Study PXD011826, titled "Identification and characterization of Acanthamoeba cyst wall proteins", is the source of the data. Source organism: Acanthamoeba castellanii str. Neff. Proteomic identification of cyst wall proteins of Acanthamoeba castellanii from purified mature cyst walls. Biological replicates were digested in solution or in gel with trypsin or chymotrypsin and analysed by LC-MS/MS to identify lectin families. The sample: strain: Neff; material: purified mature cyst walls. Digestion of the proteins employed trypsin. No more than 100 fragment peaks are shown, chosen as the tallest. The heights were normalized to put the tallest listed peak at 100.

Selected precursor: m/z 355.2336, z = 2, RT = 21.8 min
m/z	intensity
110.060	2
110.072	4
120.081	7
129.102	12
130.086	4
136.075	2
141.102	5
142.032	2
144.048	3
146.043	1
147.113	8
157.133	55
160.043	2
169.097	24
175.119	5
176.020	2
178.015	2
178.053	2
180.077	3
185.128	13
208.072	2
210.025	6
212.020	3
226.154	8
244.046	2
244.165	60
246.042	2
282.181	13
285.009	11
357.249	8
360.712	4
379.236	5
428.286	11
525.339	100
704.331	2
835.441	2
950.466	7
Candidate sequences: {"ALPAIPK": "99%"}
Elemental formula: C34H60N8O8; Calculated monoisotopic mass: 708.4534 Da; Precursor mass error: -1.1 ppm; Share of listed intensity explained: 81%; Bonds covered: 5 of 6; Protein's organism: Acanthamoeba castellanii; Residues the ladder does not order: A1-L2
Labelled peaks:
y1-H2O 129.102
y1-NH3 130.086
int PA-CO 141.102
y1 147.113
a2 157.133
int PA 169.097
b2 185.128
y2-H2O 226.154
y2 244.165
b3 282.181
y3 357.249
int PAIP 379.236
y4 428.286
y5 525.339